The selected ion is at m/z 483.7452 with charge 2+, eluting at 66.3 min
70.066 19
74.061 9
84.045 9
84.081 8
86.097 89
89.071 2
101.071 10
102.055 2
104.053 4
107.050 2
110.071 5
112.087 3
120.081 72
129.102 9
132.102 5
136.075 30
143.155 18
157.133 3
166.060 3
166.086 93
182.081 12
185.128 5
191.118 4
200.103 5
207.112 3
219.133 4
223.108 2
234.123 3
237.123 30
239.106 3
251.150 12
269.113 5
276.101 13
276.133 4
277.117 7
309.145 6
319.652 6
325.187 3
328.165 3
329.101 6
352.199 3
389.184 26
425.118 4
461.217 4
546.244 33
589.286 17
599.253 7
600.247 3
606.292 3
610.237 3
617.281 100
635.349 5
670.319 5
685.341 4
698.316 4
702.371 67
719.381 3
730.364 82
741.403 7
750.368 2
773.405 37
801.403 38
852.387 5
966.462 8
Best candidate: RSMNGALAF
Estimated probability: 95%
Calculated mass: 965.4753 Da; Matched intensity: 68%; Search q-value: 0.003; Protein match: Eukaryotic translation initiation factor 3 subunit B (EIF3B, P55884); Residues: 629-637; Taxon: Homo sapiens; Precursor neutral mass: 965.476 Da
Fragment ions: 617.28 (b6) | 166.09 (y1) | 86.10 (Imm-L/I) | 730.36 (b7) | 120.08 (Imm-F) | 702.37 (a7) | 801.40 (b8) | 773.41 (a8) | 546.24 (b5) | 237.12 (y2) | 589.29 (a6) | 309.15 (b6++) | 185.13 (internal AL) | 104.05 (Imm-M) | 157.13 (internal AL-CO) | 112.09 (Imm-R-NH3)

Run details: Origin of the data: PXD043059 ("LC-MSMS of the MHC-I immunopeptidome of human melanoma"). The sample was obtained from Homo sapiens. The experiment did not involve protease digestion of the sample. Spectra from orbitrap.